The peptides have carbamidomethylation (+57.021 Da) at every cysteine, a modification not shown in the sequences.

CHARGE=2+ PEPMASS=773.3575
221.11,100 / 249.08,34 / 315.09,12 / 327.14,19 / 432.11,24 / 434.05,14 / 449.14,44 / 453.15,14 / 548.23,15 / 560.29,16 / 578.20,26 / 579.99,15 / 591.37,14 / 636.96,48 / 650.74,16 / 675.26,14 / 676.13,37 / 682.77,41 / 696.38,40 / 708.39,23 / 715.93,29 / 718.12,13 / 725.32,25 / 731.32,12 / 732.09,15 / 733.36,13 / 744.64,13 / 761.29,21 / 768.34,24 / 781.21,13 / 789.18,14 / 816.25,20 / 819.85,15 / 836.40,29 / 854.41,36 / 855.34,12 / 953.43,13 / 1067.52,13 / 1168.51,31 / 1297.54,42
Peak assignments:
a2: 221.11
b2: 249.08
y4-NH3: 432.11
y4: 449.14
y5-H2O: 560.29
y5: 578.20
b6-NH3: 675.26
y6: 725.32
y7-H2O: 836.40
y7: 854.41
y7 iso1: 855.34
y8: 953.43
y9: 1067.52
y10: 1168.51
y11: 1297.54
Possible identities:
1. TFETNVEFESSQK (99%)
Mods: none; Mass error: +0.6 ppm; Share of listed intensity explained: 47%; Bond coverage: 8 of 12; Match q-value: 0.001; Protein match: Protein GrpE (grpE, Q114R5); Species: Trichodesmium erythraeum; Measured neutral mass: 1544.700 Da

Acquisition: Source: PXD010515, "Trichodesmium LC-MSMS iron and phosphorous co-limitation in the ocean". Sampled organism(s): Trichodesmium erythraeum IMS101. Conditions of this sample: strain: IMS101. The peptides result from digestion with trypsin. The data come from Orbitrap Fusion. Expect fragment mass errors of up to 0.5 m/z.